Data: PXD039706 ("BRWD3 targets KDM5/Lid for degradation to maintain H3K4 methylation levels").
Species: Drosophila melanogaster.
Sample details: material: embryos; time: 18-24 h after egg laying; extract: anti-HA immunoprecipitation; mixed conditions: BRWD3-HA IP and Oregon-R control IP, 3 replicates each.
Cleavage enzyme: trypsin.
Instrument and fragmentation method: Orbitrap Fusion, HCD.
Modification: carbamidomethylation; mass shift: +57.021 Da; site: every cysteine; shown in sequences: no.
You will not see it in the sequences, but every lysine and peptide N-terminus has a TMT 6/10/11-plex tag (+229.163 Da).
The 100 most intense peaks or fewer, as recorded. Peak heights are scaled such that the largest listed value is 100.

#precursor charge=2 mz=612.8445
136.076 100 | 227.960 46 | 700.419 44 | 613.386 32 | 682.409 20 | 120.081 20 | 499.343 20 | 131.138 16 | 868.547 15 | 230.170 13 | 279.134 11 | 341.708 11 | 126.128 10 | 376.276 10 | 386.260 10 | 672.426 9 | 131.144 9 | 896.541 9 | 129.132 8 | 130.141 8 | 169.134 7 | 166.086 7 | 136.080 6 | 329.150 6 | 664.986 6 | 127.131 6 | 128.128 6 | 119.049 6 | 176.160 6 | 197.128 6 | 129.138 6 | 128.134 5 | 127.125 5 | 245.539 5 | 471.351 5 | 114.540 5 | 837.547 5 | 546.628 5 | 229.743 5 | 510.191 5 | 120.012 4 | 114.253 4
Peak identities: 136.076 immonium Y, 700.419 b5+, 682.409 b5-H2O+, 120.081 immonium F, 499.343 b3+, 131.138 reporter, 868.547 a7+, 230.170 cleaved tag, 126.128 reporter, 386.260 b2+, 672.426 a5+, 131.144 reporter, 896.541 b7+, 129.132 reporter, 130.141 reporter, 169.134 int(PV-CO), 166.086 y1+, 329.150 y2+, 127.131 reporter, 128.128 reporter, 197.128 int(PV), 129.138 reporter, 128.134 reporter, 127.125 reporter, 471.351 a3+
Sequences that fit:
  VGINSPVYF	0.99
PTMs: only the fixed ones
Monoisotopic mass: 1223.6753 Da
Precursor error: -0.7 ppm
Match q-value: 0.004
Source protein: Uridine 5'-monophosphate synthase (r-l, Q01637)
Position in protein: 31-39
Taxon: Drosophila melanogaster
Neutral mass: 1223.674 Da